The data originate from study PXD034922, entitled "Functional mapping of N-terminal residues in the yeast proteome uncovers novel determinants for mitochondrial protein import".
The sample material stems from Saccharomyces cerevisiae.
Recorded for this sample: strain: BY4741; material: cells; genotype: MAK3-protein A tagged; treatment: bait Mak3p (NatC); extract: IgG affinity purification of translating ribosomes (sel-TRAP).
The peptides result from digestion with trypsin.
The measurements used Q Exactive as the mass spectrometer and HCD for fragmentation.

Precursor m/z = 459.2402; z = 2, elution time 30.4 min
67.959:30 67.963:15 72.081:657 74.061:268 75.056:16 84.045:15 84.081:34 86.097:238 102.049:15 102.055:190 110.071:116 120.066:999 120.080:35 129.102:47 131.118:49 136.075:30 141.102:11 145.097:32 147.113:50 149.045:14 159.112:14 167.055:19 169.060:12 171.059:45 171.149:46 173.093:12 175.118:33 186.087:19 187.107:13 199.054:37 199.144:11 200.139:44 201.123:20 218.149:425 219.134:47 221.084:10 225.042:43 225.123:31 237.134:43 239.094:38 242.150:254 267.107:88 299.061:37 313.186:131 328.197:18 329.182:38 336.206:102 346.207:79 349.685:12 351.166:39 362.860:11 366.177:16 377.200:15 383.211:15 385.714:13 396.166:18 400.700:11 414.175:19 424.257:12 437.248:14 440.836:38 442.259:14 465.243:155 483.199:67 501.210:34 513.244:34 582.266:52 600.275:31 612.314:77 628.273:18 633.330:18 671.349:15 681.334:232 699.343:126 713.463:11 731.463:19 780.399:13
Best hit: VVHEFSVT
Reliability: very strong
Modified residues: none | Chemical formula: C42H64N10O13 | Theoretical neutral mass: 916.4654 Da | Cleavages seen: 6 of 7 | Precursor neutral mass: 916.466 Da | Peptide ends: one end was not made by the enzyme
What each peak is: y1 = 120.066, immonium V = 72.081, immonium T = 74.061, b6-H2O = 681.334, y1-H2O = 102.055, b4 = 465.243, b6 = 699.343, immonium H = 110.071, b3 = 336.206, internal-HE = 267.107, b5 = 612.314, y5 = 582.266, y2 = 219.134, a2 = 171.149, internal-VH = 237.134, y6-H2O(2+) = 351.166, immonium F = 120.080, internal-HEFS = 501.210, internal-VHEF = 513.244, y2-H2O = 201.123, internal-HEF = 414.175, internal-HEF-H2O = 396.166, internal-VHE = 366.177, a6 = 671.349, immonium E-H2O = 84.045, internal-SV-CO = 159.112, a4 = 437.248, internal-SV = 187.107, b7-H2O = 780.399, y7-H2O(2+) = 400.700, b2 = 199.144